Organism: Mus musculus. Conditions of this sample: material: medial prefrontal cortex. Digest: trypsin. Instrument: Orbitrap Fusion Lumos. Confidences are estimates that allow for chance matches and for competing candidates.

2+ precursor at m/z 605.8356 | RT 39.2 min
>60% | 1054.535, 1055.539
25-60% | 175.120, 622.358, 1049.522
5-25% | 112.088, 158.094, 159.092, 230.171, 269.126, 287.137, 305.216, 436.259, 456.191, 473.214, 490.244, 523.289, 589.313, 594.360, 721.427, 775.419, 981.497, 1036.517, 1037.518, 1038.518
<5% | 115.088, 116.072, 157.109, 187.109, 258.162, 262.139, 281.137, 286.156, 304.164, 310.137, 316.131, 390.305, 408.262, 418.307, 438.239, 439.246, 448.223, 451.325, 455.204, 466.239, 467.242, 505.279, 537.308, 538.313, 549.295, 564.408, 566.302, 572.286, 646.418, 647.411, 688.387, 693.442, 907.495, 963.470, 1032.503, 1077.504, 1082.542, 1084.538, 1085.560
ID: (tmtpro)-MSVVWER (99%)
Modifications: a TMTpro tag on the N-terminus
Elemental formula: C48[13C]7H88N12[15N]2O14S
Precursor error: +5.4 ppm
Bond coverage: 6 of 6
Protein's organism: Mus musculus
Precursor neutral mass: 1209.657 Da
Order taken from the database: none
Annotated peaks: 175.120 [y1], 304.164 [y2], 490.244 [y3], 589.313 [y4], 688.387 [y5], 775.419 [y6], 436.259 [b1], 523.289 [b2], 622.358 [b3], 721.427 [b4], 907.495 [b5], 157.109 [y1-H2O], 158.094 [y1-NH3], 286.156 [y2-H2O], 287.137 [y2-NH3], 473.214 [y3-NH3], 572.286 [y4-NH3], 505.279 [b2-H2O], 408.262 [a1], 594.360 [a3], 112.088 [imm. R-NH3], 159.092 [imm. W], 305.216 [intact tag]